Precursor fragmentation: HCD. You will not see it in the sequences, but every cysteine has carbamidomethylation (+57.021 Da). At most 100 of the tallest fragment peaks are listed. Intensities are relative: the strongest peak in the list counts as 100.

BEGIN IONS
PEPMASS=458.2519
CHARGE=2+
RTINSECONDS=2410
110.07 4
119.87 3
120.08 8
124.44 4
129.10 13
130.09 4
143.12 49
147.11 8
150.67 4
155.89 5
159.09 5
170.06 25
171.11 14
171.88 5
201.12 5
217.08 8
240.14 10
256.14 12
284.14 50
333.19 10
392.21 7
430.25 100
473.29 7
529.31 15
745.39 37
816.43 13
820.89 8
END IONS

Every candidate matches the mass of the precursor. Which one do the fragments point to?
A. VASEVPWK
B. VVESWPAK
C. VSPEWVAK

Option A, VASEVPWK. The counts of b and y ions that match are 7 for A, 2 for B and 2 for C.

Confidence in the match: 99%
Fragment matches:
ion	m/z
y1	147.11
y2	333.19
y3	430.25
y4	529.31
y6	745.39
y7	816.43
b2	171.11
y1-H2O	129.10
y1-NH3	130.09
b3-H2O	240.14
a2	143.12
int(SE)	217.08
int(PW-CO)	256.14
int(PW)	284.14
imm W	159.09